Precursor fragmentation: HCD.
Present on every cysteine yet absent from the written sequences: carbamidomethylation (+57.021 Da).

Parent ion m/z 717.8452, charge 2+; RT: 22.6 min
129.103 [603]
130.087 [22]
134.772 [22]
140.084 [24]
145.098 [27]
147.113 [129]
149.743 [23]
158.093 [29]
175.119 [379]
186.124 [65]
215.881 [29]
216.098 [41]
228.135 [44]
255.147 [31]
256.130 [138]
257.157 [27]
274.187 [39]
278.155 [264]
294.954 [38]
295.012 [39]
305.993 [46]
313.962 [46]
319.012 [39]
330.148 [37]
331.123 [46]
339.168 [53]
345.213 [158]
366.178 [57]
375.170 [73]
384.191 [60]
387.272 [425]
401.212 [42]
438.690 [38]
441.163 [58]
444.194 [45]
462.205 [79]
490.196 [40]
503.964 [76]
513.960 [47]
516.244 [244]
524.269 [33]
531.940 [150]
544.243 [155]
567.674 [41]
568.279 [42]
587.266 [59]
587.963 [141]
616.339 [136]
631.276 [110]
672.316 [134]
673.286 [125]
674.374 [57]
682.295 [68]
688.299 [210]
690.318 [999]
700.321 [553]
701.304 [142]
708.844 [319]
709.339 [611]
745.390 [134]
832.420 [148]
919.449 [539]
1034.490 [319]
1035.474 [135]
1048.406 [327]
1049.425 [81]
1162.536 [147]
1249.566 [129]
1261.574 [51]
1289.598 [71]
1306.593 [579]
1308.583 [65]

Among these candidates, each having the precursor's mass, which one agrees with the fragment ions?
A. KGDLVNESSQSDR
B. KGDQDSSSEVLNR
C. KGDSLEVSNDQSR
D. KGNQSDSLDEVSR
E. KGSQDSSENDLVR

Option E, KGSQDSSENDLVR. Tally of matched b and y ions: 4 for A, 6 for B, 5 for C, 5 for D and 16 for E.

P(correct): 99%
Identified fragments: [(158.093, "y1-NH3"), (175.119, "y1"), (186.124, "b2"), (216.098, "int. SQ"), (255.147, "b3-H2O"), (256.130, "b3-NH3"), (257.157, "y2-NH3"), (274.187, "y2"), (331.123, "int. SQD"), (384.191, "b4-NH3"), (387.272, "y3"), (401.212, "b4"), (516.244, "b5"), (616.339, "y5"), (673.286, "b7-NH3"), (690.318, "b7"), (708.844, "p-H2O++"), (709.339, "p-NH3++"), (745.390, "y6"), (832.420, "y7"), (919.449, "y8"), (1034.490, "y9"), (1048.406, "b10"), (1162.536, "y10"), (1249.566, "y11"), (1306.593, "y12")]